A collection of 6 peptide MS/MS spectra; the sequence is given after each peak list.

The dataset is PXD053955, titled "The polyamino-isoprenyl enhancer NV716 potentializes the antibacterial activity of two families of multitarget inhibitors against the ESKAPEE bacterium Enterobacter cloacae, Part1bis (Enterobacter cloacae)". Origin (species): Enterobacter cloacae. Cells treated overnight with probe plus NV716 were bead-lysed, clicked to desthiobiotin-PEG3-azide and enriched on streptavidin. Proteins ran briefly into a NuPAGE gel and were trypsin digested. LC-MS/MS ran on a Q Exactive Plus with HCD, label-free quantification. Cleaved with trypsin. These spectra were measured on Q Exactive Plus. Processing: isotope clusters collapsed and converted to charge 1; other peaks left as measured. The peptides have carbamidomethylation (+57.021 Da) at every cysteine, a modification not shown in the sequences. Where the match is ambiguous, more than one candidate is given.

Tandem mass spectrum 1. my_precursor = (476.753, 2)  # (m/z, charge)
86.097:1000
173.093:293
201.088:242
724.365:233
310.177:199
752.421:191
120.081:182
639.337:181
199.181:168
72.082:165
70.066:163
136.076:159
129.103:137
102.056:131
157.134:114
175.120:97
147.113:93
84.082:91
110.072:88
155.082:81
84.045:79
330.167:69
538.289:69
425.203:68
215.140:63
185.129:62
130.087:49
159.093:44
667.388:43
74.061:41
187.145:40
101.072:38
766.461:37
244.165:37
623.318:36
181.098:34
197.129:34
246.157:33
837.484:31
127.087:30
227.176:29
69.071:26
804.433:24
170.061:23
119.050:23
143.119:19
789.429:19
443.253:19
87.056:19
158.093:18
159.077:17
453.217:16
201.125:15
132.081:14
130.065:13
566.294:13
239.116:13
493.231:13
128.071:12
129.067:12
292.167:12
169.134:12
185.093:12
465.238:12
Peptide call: AEITLDYK
Certainty: 99%
Cleavages seen: 6 of 7
Matched peaks: imm(T) at 74.061, imm(E-H2O) at 84.045, imm(K-NH3) at 84.082, imm(L/I) at 86.097, imm(E) at 102.056, y1-H2O at 129.103, y1-NH3 at 130.087, imm(Y) at 136.076, y1 at 147.113, a2 at 173.093, internal IT-CO at 187.145, internal IT-H2O at 197.129, b2 at 201.088, internal IT at 215.140, y2-H2O at 292.167, y2 at 310.177, internal TLD at 330.167, y3 at 425.203, internal ITLD at 443.253, internal TLDY at 493.231, y4 at 538.289, y5 at 639.337, y6 at 752.421

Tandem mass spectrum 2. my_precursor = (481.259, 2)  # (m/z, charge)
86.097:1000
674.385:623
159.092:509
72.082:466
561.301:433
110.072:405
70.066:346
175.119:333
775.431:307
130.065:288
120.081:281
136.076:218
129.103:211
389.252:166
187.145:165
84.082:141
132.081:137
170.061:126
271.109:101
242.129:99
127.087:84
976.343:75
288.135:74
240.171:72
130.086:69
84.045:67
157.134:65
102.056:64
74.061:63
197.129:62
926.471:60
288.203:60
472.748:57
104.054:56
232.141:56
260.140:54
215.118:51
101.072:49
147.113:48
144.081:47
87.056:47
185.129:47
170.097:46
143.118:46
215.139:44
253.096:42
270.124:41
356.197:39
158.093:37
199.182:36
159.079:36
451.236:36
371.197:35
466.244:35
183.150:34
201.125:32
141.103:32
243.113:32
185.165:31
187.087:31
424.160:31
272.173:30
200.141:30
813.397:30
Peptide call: WTLGDTLR
Certainty: 99%
Cleavages seen: 6 of 7
Matched peaks: imm(T) at 74.061, imm(L/I) at 86.097, y1-NH3 at 158.093, imm(W) at 159.092, y1 at 175.119, internal TL-CO at 187.145, internal TL-H2O at 197.129, internal TL at 215.139, a2 at 260.140, b2-H2O at 270.124, b2 at 288.135, y2 at 288.203, y3 at 389.252, precursor-NH3^2 at 472.748, y5 at 561.301, y6 at 674.385, y7 at 775.431

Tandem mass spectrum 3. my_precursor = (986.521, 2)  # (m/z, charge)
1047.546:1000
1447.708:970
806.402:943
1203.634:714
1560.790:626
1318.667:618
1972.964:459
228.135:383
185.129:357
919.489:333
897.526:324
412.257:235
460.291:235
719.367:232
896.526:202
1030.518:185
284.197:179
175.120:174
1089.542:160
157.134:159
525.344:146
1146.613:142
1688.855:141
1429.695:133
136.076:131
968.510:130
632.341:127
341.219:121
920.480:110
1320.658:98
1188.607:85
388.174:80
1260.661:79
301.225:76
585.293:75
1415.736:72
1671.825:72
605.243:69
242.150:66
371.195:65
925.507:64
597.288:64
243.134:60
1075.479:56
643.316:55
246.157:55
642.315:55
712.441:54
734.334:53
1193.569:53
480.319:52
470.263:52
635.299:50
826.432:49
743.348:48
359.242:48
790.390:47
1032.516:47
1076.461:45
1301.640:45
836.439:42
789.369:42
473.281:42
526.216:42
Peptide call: AIVQLEDGVQISSGDTLAR
Certainty: 99%
Cleavages seen: 16 of 18
Matched peaks: a2 at 157.134, y1 at 175.120, b2 at 185.129, internal VQ at 228.135, internal QL at 242.150, internal LE at 243.134, y2 at 246.157, b3 at 284.197, internal IVQ at 341.219, y3 at 359.242, internal QLE at 371.195, b4 at 412.257, y4 at 460.291, internal VQLE at 470.263, b5 at 525.344, y6 at 632.341, y7 at 719.367, y8-NH3 at 789.369, y8 at 806.402, b8 at 826.432, y9 at 919.489, b9 at 925.507, y10-NH3 at 1030.518, y10 at 1047.546, y11 at 1146.613, y12 at 1203.634, y13-NH3 at 1301.640, y13 at 1318.667, y14-H2O at 1429.695, y14 at 1447.708, y15 at 1560.790, y16-NH3 at 1671.825, y16 at 1688.855

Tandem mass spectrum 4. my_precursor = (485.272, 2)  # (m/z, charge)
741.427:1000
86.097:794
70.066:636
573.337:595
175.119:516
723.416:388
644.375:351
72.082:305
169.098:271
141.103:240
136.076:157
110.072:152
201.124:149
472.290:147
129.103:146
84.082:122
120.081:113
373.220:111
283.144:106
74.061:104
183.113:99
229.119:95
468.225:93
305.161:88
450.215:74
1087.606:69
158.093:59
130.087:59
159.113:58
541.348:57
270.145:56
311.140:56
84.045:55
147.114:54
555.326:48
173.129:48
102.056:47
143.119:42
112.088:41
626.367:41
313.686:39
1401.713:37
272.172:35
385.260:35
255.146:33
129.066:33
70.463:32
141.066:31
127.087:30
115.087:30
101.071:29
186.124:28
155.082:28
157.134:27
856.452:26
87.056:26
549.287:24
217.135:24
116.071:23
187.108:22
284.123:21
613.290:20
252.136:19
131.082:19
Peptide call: LDPATVTPR
Certainty: 99%
Cleavages seen: 8 of 8
Matched peaks: imm(P) at 70.066, imm(V) at 72.082, imm(T) at 74.061, imm(L/I) at 86.097, imm(R-NH3) at 112.088, internal PA-CO at 141.103, y1-NH3 at 158.093, internal PA at 169.098, y1 at 175.119, a2 at 201.124, b2 at 229.119, internal PAT-H2O at 252.136, y2-NH3 at 255.146, internal PAT at 270.145, y2 at 272.172, internal DPA at 284.123, y6-H2O^2 at 313.686, y3 at 373.220, y4 at 472.290, y5-H2O at 555.326, y5 at 573.337, y6-H2O at 626.367, y6 at 644.375, y7-H2O at 723.416, y7 at 741.427, y8 at 856.452

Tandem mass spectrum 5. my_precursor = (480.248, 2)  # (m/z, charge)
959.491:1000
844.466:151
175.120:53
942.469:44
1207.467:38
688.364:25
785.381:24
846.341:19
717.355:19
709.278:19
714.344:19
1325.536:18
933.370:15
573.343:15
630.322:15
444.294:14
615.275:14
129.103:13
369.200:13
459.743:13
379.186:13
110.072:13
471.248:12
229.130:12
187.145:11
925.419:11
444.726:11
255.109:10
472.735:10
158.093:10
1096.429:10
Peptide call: DRDEVVAR
Certainty: 99%
Cleavages seen: 7 of 7
Matched peaks: y1-NH3 at 158.093, y1 at 175.120, y2-NH3 at 229.130, b2-NH3 at 255.109, y4 at 444.294, precursor-H2O^2 at 471.248, y5 at 573.343, b5 at 615.275, y6 at 688.364, b6 at 714.344, b7 at 785.381, y7 at 844.466, precursor at 959.491

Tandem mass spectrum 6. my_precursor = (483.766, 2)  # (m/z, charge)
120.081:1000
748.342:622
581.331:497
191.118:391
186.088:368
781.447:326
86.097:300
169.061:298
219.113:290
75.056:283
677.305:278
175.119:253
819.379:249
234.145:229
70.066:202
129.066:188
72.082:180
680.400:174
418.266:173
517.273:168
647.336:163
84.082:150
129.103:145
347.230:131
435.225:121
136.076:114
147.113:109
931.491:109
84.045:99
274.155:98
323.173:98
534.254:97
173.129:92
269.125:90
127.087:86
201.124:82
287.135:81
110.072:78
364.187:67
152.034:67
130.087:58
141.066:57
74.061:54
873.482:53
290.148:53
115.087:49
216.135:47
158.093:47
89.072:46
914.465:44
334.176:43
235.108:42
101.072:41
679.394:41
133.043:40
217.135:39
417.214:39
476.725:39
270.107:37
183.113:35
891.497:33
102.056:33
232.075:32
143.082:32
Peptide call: GQTVYALSK
Certainty: 99%
Cleavages seen: 7 of 8
Matched peaks: imm(V) at 72.082, imm(T) at 74.061, imm(Q-NH3) at 84.045, imm(K-NH3) at 84.082, imm(L/I) at 86.097, imm(Q) at 101.072, y1-H2O at 129.103, y1-NH3 at 130.087, imm(Y) at 136.076, y1 at 147.113, a2 at 158.093, b2-NH3 at 169.061, b2 at 186.088, y4-NH3^2 at 201.124, y2-H2O at 216.135, y2 at 234.145, b3-H2O at 269.125, b3-NH3 at 270.107, b3 at 287.135, internal VYA at 334.176, y3 at 347.230, internal TVY at 364.187, y4 at 418.266, internal TVYA at 435.225, y5 at 581.331, y6 at 680.400, y7 at 781.447, y8-H2O at 891.497